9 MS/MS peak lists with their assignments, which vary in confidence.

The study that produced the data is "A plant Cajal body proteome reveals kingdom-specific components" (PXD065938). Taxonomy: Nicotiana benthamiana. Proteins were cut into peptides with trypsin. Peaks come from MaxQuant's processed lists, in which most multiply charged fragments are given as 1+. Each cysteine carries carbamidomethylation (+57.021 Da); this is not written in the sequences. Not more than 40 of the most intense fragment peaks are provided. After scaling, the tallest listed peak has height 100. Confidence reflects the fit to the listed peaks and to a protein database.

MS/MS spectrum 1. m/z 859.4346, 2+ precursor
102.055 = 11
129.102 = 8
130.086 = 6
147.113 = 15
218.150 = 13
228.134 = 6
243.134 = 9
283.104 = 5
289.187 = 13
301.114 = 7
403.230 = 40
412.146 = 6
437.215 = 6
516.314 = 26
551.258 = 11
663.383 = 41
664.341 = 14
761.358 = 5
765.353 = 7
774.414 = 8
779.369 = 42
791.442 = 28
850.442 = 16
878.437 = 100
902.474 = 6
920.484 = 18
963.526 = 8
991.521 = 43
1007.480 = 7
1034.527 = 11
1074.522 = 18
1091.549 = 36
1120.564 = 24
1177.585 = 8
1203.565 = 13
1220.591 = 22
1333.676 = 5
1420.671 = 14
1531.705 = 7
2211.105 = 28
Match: none found
Precursor neutral mass: 1716.855 Da

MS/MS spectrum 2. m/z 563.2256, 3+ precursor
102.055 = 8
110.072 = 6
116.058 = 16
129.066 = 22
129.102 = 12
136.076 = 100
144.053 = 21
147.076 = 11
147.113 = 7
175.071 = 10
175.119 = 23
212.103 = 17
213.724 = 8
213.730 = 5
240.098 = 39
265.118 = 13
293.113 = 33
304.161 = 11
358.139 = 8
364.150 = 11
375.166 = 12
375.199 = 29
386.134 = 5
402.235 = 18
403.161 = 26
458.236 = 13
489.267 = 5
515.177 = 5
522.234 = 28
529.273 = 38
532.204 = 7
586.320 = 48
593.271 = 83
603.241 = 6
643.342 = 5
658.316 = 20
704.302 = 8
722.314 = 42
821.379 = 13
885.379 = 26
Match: not identified
Precursor neutral mass: 1686.655 Da

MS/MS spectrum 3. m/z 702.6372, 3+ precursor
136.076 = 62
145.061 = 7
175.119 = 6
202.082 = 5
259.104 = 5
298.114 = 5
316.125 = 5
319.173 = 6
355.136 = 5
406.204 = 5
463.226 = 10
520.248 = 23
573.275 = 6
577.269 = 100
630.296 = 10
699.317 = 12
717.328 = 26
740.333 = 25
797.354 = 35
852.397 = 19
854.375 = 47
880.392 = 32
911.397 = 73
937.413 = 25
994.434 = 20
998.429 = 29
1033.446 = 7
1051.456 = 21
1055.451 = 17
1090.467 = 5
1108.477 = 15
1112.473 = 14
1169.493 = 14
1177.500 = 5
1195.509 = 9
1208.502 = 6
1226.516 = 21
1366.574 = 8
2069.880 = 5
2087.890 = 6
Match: no reliable match
Precursor neutral mass: 2104.890 Da

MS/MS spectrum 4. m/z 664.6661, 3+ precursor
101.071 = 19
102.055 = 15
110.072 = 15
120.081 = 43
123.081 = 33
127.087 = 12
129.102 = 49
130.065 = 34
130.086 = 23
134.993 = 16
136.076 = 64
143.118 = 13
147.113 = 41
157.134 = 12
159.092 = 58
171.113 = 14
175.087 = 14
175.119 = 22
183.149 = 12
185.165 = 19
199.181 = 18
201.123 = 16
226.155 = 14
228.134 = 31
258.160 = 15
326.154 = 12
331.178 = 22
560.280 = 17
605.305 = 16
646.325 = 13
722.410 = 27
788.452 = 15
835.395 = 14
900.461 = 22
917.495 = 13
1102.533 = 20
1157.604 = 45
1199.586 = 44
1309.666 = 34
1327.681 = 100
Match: none found
Precursor neutral mass: 1990.976 Da

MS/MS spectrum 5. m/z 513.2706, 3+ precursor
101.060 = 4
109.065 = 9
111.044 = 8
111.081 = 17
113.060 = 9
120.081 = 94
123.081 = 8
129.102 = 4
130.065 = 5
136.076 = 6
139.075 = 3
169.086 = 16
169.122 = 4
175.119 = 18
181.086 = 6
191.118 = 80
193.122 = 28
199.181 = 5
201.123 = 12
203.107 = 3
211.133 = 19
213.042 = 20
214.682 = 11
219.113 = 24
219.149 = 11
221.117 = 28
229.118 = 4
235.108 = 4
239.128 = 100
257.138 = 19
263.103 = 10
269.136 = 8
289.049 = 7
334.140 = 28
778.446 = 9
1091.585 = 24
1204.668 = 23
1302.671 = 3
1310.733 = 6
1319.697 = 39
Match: unidentified
Precursor neutral mass: 1536.790 Da

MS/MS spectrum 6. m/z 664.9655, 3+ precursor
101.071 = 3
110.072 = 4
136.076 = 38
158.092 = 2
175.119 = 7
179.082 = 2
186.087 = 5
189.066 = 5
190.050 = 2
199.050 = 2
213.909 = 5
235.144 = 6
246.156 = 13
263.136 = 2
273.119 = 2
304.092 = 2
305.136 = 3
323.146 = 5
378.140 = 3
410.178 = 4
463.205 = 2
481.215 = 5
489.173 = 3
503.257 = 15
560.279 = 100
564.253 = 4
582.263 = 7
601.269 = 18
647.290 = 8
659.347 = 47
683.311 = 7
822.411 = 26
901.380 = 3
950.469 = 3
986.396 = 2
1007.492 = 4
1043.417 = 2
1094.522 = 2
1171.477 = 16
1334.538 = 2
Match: no reliable match
Precursor neutral mass: 1991.875 Da

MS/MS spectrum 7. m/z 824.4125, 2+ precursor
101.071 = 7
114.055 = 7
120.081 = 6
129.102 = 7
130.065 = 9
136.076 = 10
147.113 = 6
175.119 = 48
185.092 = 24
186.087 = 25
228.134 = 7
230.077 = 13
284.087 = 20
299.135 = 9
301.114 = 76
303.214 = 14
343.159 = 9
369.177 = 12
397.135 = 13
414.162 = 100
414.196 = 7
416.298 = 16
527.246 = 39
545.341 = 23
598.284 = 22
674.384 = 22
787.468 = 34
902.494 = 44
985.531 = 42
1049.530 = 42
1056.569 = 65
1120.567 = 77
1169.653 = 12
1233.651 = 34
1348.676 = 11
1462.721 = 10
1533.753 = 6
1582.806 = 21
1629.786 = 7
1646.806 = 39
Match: NAWLNAEQSETTRK (40%) or SAYAPQAGLDEEIKR (5%)
Precursor neutral mass: 1646.810 Da
Matched peaks, assuming the first:
* 1049.530 = y_9
* 186.087 = b_2
* 303.214 = y_2
* 1462.721 = y_12
* 129.102 = y_1-H2O
* 101.071 = imm(Q)
* 1533.753 = y_13
* 147.113 = y_1

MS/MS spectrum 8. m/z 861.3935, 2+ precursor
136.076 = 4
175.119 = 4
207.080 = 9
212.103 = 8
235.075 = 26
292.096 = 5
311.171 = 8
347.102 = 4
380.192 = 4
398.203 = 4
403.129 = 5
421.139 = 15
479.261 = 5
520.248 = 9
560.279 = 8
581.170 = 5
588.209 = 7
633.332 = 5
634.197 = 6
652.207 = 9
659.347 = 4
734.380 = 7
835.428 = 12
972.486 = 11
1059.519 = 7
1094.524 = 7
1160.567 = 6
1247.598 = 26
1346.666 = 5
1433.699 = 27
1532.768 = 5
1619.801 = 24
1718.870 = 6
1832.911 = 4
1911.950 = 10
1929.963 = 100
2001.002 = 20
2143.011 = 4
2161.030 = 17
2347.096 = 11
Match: (+42.01)-M(+15.99)WNNAM(+15.99)GALREAGAR (55%)
Precursor neutral mass: 1720.772 Da
Matched peaks:
* 1346.666 = y_13
* 1532.768 = y_14
* 659.347 = y_6
* 175.119 = y_1

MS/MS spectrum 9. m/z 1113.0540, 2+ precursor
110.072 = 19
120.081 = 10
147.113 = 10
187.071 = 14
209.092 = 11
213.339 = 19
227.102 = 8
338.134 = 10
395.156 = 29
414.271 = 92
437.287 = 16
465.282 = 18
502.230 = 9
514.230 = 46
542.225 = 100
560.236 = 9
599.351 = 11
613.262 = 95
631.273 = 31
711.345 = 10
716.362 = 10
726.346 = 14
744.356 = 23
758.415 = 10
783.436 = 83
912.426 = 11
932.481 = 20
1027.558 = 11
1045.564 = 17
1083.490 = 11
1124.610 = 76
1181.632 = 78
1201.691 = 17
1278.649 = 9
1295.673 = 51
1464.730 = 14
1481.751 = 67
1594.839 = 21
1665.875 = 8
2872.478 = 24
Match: EPEGFAIWNGPPFPSGQPGIK (99%)
PTMs: none
Backbone bonds with an ion: 12 of 20
Precursor neutral mass: 2224.093 Da
Matched peaks:
* 542.225 = b_5-H2O
* 613.262 = b_6-H2O
* 414.271 = y_4
* 783.436 = y_8
* 1181.632 = y_12
* 1124.610 = y_11
* 1481.751 = y_14
* 1295.673 = y_13
* 631.273 = b_6
* 395.156 = b_4-H2O
* 744.356 = b_7
* 1594.839 = y_15
* 1464.730 = y_14-NH3
* 726.346 = b_7-H2O
* 187.071 = int(EG)
* 1083.490 = b_10-H2O
* 209.092 = b_2-H2O
* 912.426 = b_8-H2O
* 1027.558 = y_10
* 599.351 = y_6
* 716.362 = a_7
* 147.113 = y_1
* 338.134 = b_3-H2O
* 120.081 = imm(F)
* 502.230 = int(PEGFA)
* 560.236 = b_5
* 1278.649 = y_13-NH3
* 1665.875 = y_16
* 227.102 = b_2